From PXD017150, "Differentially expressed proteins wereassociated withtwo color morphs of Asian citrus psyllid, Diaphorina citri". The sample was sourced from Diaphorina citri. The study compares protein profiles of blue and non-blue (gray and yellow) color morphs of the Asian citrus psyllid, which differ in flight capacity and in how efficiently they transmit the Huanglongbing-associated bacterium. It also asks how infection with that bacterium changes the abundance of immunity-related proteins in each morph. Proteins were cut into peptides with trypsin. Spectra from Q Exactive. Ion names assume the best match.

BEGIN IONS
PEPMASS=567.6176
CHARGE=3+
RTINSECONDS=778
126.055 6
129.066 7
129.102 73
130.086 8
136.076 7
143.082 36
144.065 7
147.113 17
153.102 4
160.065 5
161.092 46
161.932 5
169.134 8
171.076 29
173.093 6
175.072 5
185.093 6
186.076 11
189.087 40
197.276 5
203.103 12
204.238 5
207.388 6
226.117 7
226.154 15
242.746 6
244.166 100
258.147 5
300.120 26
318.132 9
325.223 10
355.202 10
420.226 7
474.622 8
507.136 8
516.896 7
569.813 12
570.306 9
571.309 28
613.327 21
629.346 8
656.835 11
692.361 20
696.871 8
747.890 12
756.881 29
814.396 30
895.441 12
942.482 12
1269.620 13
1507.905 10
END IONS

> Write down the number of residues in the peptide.
The peptide has 16 residues.

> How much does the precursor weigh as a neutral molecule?
Result 1699.831 Da; calc: (m/z − 1.00728) × 3.

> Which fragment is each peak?
147.113 y1 +K, 244.166 y2 +P, 571.309 y5 +PTE, 814.396 y7 +NE, 942.482 y8 +K, 569.813 y10 2+ +PV, 613.327 y11 2+ +S, 656.835 y12 2+ +S, 692.361 y13 2+ +A, 756.881 y14 2+ +E, 189.087 b2 +ST, 318.132 b3 +E, 129.102 y1-H2O, 130.086 y1-NH3, 226.154 y2-H2O, 171.076 b2-H2O, 300.120 b3-H2O, 161.092 a2, 175.072 int(SS), 185.093 int(SP), 325.223 int(PVK)

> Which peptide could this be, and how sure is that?
#1 STEASSPVKNEPTEPK, confident, 99%

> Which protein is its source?
Y-box-binding protein 3 (LOC103507657, A0A1S4E9U0), residues 151 to 166.

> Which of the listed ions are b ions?
b2 and b3.